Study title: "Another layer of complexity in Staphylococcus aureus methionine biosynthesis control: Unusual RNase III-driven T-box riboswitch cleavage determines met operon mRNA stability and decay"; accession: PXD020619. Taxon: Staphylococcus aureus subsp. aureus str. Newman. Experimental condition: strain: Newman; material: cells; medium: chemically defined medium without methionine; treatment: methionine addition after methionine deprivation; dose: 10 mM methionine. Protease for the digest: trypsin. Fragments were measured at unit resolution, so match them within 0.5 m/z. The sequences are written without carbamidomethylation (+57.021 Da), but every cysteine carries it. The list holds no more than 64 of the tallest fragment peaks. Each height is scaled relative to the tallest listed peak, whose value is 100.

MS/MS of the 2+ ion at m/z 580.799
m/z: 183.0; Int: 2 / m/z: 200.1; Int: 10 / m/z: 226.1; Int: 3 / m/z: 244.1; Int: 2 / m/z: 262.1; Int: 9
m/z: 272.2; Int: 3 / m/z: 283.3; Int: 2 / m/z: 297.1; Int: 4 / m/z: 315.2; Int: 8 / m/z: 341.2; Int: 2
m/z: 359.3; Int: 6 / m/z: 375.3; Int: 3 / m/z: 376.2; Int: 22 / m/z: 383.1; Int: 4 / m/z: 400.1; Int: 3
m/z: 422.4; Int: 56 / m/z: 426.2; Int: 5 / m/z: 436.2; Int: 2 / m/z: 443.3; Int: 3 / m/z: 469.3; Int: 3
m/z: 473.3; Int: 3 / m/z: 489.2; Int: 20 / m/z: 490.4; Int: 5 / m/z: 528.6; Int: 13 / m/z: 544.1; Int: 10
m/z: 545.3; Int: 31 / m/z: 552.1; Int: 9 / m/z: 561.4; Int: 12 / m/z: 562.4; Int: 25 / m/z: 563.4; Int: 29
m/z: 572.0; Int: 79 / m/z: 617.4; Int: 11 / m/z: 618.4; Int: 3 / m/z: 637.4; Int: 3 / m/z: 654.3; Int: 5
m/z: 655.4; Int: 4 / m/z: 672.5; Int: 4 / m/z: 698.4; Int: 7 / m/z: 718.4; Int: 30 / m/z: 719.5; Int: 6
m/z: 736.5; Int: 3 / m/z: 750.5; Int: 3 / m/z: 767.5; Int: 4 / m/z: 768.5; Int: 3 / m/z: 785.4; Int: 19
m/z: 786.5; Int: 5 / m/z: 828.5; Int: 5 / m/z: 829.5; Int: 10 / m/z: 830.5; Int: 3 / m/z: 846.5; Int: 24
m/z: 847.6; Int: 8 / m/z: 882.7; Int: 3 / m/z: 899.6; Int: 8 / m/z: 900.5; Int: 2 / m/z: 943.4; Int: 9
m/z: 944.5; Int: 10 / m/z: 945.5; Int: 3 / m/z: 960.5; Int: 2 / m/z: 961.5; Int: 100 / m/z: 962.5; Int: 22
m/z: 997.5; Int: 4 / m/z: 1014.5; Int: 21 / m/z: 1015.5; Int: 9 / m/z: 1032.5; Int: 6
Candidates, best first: {"AKDQTQINDK": "high, 99%"}
Modified residues: none | Formula: C47H81N15O19 | Theoretical neutral mass: 1159.5833 Da | Share of listed intensity explained: 71% | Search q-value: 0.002 | Organism: Staphylococcus aureus | Precursor neutral mass: 1159.583 Da | Order not shown by the fragments: none
Marked peaks:
y8 961.5
prec-H2O(2+) 572.0
y9(2+) 545.3
y6 718.4
y7 846.5
y3 376.2
y8 13C 962.5
b9 1014.5
y4 489.2
b7 785.4
y5 617.4
y7-NH3 829.5
b2 200.1
y8-NH3 944.5
y8-H2O 943.4
b9 13C 1015.5
y2 262.1
b3 315.2
b8 899.6
y7 13C 847.6
y3-NH3 359.3
y6 13C 719.5
b4-NH3 426.2
y7-H2O 828.5
b7 13C 786.5
y4 13C 490.4
b6-H2O 654.3
b9-NH3 997.5
b6 672.5
b7-H2O 767.5
b3-H2O 297.1
y5 13C 618.4
y7-NH3 13C 830.5
y8-NH3 13C 945.5
b4 443.3
b8 13C 900.5
y2-H2O 244.1